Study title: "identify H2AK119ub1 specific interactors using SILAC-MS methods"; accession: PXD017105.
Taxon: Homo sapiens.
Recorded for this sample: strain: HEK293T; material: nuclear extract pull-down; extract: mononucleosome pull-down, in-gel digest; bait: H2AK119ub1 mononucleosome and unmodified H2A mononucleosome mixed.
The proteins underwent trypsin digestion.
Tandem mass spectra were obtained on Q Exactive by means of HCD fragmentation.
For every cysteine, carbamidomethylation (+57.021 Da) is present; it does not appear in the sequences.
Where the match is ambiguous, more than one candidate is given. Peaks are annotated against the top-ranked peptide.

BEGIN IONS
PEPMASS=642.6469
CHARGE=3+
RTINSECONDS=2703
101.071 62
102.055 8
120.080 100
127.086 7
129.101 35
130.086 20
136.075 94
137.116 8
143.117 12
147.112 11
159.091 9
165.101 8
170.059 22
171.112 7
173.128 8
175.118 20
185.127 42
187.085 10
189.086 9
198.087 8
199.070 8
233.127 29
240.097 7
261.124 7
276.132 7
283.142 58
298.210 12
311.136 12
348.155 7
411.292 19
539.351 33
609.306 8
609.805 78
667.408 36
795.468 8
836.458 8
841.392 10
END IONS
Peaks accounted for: 185.127: y1 | 298.210: y2 | 411.292: y3 | 539.351: y4 | 667.408: y5 | 795.468: y6 | 311.136: b2 | 283.142: a2 | 233.127: int PY-28 | 261.124: int PY | 348.155: int PYS | 101.071: imm(Q) | 102.055: imm(E) | 120.080: imm(F) | 136.075: imm(Y)
Candidate peptides:
1. FYQPYSEDTQQQIIR[+10.0083] | 0.99
Mods: a heavy SILAC label on R15
Calculated mass: 1924.9195 Da
Precursor error: -0.3 ppm
Intensity explained: 62%
Bond coverage: 7 of 14
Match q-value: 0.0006
From protein: AP-3 complex subunit sigma-1 (AP3S1, Q92572)
Protein positions: 19-33
Neutral mass: 1924.919 Da